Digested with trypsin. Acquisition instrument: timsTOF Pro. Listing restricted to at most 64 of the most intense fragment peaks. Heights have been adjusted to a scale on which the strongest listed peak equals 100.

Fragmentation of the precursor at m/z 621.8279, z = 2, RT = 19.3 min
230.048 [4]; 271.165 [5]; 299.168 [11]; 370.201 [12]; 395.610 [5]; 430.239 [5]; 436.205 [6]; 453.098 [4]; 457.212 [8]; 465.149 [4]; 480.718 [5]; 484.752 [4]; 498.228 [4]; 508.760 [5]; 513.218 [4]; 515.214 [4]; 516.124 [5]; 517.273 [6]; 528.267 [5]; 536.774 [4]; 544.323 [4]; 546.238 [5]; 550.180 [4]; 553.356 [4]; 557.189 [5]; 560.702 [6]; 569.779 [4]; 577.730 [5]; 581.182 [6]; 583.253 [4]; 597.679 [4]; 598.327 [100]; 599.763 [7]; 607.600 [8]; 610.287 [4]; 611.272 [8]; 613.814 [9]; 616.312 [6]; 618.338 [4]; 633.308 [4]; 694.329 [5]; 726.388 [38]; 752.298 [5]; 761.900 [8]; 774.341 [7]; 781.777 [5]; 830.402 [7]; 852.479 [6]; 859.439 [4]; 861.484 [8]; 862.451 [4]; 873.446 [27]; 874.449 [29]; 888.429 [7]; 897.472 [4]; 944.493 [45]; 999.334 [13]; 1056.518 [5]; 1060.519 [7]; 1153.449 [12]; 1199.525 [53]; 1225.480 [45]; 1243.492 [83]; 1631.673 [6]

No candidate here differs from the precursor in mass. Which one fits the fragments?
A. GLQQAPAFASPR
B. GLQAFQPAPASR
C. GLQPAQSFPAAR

B fits best. Matching the b and y ions to the spectrum gives 4 for A, 8 for B and 3 for C.

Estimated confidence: confident
Annotated peaks: 299.168 is b3, 370.201 is b4, 430.239 is y4, 517.273 is b5, 528.267 is y10-NH3 2+, 536.774 is y10 2+, 598.327 is y6, 726.388 is y7, 873.446 is y8, 874.449 is y8 13C, 944.493 is y9